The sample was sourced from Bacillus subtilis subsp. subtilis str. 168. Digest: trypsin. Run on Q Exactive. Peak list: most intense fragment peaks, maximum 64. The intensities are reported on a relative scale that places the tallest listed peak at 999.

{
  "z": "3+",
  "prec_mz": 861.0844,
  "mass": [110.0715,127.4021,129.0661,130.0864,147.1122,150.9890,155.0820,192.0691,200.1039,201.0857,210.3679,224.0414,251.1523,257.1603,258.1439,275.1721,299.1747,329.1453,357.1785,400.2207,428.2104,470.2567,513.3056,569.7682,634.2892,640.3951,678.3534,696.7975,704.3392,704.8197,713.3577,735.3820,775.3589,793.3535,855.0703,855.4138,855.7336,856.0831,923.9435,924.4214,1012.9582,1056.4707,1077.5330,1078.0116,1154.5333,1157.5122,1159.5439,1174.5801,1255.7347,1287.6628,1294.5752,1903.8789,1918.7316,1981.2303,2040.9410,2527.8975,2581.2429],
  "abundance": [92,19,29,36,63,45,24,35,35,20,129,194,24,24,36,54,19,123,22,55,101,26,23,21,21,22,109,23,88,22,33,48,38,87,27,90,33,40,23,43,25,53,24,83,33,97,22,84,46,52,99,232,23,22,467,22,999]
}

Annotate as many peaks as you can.
| m/z | ion |
|---|---|
| 147.1122 | y1 +K |
| 275.1721 | y2 +Q |
| 775.3589 | y7 |
| 1056.4707 | y10 +SGH |
| 1157.5122 | y11 +T |
| 1294.5752 | y12 +H |
| 704.3392 | y13^2 +I |
| 923.9435 | y17^2 |
| 1903.8789 | y18 +G |
| 2040.9410 | y19 +H |
| 1077.5330 | y20^2 +I |
| 129.0661 | b2 +AG |
| 200.1039 | b3 +A |
| 329.1453 | b4 +E |
| 428.2104 | b5 +V |
| 678.3534 | b7 +IH |
| 735.3820 | b8 +G |
| 1174.5801 | b12 |
| 1287.6628 | b13 +I |
| 130.0864 | y1-NH3 |
| 257.1603 | y2-H2O |
| 258.1439 | y2-NH3 |
| 400.2207 | a5 |
| 855.0703 | precursor-H2O^3 |
| 855.4138 | precursor-NH3^3 |
| 2581.2429 | precursor |
| 155.0820 | GP internal |
| 201.0857 | AE internal |
| 251.1523 | IH internal |
| 357.1785 | GAEV internal |
| 110.0715 | imm(H) |

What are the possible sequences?
AGAEVIHGPLNDIHTSGHGGQEEQK - 99%